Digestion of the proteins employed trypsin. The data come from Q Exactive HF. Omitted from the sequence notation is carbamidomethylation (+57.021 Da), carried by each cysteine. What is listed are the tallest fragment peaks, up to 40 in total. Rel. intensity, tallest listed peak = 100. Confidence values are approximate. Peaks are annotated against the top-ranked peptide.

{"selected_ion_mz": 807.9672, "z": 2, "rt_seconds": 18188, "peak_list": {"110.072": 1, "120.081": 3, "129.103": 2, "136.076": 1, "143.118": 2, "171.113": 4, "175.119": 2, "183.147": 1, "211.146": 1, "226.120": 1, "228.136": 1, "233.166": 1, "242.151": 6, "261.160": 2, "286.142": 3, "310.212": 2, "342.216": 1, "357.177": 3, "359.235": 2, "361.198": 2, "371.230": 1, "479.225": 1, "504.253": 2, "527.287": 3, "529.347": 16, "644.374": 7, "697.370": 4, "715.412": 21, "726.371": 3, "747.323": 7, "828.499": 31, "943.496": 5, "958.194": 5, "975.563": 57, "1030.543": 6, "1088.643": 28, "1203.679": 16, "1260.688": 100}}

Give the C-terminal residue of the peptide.
Residue: arginine (R).

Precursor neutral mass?
In daltons, 1613.920, from (m/z − 1.00728) × 2.

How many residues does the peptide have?
Length: 16 residues.

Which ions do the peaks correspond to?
{"y1": 175.12, "y5": 529.35, "y6": 644.37, "y7": 715.41, "y8": 828.50, "y9": 975.56, "y10": 1088.64, "y11": 1203.68, "y12": 1260.69, "b2": 171.11, "b3": 242.15, "b6": 527.29, "y3-NH3": 342.22, "a2": 143.12, "int. LF-CO": 233.17, "int. LF": 261.16, "int. LGD": 286.14, "int. ALGD": 357.18, "imm F": 120.08}

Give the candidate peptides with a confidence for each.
{"VAALGDLFIADAVLAR": "high, 99%"}

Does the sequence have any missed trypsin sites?
None were missed.

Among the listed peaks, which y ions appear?
y1, y5, y6, y7, y8, y9, y10, y11 and y12.

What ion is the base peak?
Assignment for m/z 1260.688: y12, i.e. the last 12 residues (GDLFIADAVLAR), charge 1+.